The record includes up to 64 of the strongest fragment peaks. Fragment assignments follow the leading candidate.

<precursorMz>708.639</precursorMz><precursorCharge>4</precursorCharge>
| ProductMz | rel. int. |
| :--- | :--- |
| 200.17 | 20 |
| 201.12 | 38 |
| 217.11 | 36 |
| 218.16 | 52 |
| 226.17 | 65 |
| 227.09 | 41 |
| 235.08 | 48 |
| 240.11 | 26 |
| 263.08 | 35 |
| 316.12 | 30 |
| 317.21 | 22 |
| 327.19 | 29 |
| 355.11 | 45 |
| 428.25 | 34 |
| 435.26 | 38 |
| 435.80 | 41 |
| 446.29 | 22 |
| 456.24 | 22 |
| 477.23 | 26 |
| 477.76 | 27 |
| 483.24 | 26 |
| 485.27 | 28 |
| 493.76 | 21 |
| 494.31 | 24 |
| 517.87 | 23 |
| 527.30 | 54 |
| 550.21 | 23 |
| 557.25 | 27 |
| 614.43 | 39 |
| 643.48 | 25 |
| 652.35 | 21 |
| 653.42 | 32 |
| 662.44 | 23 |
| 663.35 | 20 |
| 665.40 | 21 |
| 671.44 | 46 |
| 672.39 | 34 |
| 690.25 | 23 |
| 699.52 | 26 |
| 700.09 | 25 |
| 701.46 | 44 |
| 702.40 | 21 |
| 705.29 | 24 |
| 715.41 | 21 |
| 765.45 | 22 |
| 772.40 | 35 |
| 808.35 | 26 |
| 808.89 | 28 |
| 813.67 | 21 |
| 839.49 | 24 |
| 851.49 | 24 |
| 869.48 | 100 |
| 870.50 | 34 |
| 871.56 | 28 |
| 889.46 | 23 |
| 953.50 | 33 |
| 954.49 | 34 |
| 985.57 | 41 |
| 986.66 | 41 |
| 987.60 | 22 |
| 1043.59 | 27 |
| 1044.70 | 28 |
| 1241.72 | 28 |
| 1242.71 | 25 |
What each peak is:
218.16	y2 +AK
317.21	y3 +V
527.30	y5 +PL
614.43	y6 +S
701.46	y7 +S
772.40	y8 +A
869.48	y9 +P
435.26	y9 2+
1043.59	y11 +SS
1241.72	y13 +PT
263.08	b2 +FD
200.17	y2-H2O
201.12	y2-NH3
851.49	y9-H2O
235.08	a2
702.40	y7 13C
1242.71	y13 13C
Peptide: FDPEQKPLHGVLKTPTSSPASSPLVAK
P(correct): 99%
PTMs: none; Molecular formula: C128H207N33O39; Matched intensity: 32%; Backbone bonds with an ion: 10 of 26; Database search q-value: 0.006; Peptide ends: one end was not made by the enzyme; Order not fixed by the main ion series: F1-D2, P3-T14, P15-T16, P23-L24, A26-K27

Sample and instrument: Sample source (organism): Homo sapiens. The digest was prepared with trypsin. Instrument and fragmentation method: LTQ Orbitrap, HCD. Expect fragment mass errors of up to 0.5 m/z.